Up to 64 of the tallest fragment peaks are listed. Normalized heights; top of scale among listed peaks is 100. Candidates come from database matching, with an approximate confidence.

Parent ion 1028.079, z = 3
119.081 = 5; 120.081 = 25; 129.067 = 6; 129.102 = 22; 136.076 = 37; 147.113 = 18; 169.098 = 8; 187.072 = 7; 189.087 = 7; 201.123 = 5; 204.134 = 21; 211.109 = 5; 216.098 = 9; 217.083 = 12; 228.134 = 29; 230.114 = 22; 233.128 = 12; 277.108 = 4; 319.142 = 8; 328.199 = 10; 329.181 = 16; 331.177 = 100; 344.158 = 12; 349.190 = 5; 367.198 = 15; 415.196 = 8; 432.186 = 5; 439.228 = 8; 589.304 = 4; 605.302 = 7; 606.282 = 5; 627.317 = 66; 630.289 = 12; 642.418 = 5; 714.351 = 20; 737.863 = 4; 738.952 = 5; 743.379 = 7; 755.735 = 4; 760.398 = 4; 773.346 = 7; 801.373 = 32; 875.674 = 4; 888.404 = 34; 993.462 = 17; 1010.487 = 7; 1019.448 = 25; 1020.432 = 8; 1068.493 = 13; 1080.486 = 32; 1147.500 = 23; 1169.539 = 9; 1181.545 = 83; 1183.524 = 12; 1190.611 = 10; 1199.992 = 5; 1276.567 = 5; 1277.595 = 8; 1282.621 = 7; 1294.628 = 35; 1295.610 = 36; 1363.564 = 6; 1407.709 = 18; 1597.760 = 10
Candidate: DTDDNC(cam)SESGLYTFNSEGAMSSSPYYGK
Conf.: 90%
Molecular formula: C128H184N32O53S2 | Monoisotopic mass: 3081.2128 Da | Cleavages seen: 12 of 27 | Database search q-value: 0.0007 | Species: Trypanosoma brucei | Observed mass: 3081.215 Da
Peak identities:
y1 +K	147.113
y2 +G	204.134
y3 +Y	367.198
y5 +PY	627.317
y6 +S	714.351
y7 +S	801.373
y8 +S	888.404
y9 +M	1019.448
y11 +GA	1147.500
y12 +E	1276.567
y13 +S	1363.564
b2 +DT	217.083
y1-H2O	129.102
y3-H2O	349.190
a2	189.087
F immonium	120.081
Y immonium	136.076

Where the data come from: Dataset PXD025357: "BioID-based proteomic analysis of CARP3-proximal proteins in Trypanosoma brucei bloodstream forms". organism=Trypanosoma brucei. Experimental condition: material: cells; time: bloodstream form. Digestion of the proteins employed trypsin. MS used: Q Exactive. Fragment peaks have been charge-reduced to 1+ wherever their charge could be determined.